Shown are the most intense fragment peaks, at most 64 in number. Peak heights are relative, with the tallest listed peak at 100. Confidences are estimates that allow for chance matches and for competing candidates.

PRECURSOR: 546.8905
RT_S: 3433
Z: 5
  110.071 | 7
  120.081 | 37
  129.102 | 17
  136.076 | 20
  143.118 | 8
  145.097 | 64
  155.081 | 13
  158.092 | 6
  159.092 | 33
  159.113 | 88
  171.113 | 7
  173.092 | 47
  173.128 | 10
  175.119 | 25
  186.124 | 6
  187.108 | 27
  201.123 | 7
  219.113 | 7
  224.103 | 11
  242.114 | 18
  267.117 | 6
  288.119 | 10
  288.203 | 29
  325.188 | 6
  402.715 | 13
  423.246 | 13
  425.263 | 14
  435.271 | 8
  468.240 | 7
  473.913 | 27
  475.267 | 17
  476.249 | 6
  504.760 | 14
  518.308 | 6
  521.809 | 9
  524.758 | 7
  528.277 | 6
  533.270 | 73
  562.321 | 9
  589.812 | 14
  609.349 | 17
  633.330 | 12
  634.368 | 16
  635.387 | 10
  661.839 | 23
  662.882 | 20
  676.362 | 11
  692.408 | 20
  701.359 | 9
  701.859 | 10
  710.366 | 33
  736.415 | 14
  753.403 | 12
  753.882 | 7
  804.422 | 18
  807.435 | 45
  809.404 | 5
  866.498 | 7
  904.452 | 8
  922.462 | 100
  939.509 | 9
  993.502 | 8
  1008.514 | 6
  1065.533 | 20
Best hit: SVWGGKPGAVLTASPGSIGGFGANHHLR (confident)
PTMs: none | Theoretical neutral mass: 2729.4150 Da | Mass error: +0.4 ppm | Matched intensity: 66% | Residues the ladder does not order: S1-V2, W3-V10, L11-A13, G22-A23
Peak assignments: 110.07 (imm(H)), 120.08 (imm(F)), 143.12 (int AV-CO), 145.10 (int TA-CO), 155.08 (int PG), 158.09 (y1-NH3), 159.09 (imm(W)), 159.11 (a2), 171.11 (int AV), 173.09 (int TA), 173.13 (int SI-CO), 175.12 (y1), 186.12 (int GK), 187.11 (b2), 201.12 (int SI), 224.10 (int SPG-H2O), 242.11 (int SPG), 288.20 (y2), 325.19 (int PGAV), 402.72 (y7^2), 425.26 (y3), 473.91 (y14^3), 476.25 (y8^2), 504.76 (y9^2), 524.76 (y10-NH3^2), 533.27 (y10^2), 562.32 (y4), 589.81 (y11^2), 633.33 (y12^2), 661.84 (y13^2), 676.36 (y5), 701.36 (y14-H2O^2), 701.86 (y14-NH3^2), 710.37 (y14^2), 753.88 (y15^2), 804.42 (y7), 939.51 (b10), 1008.51 (y9), 1065.53 (y10)

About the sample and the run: Digestion was done with trypsin. Instrument: Orbitrap Exploris 480; fragmentation: HCD.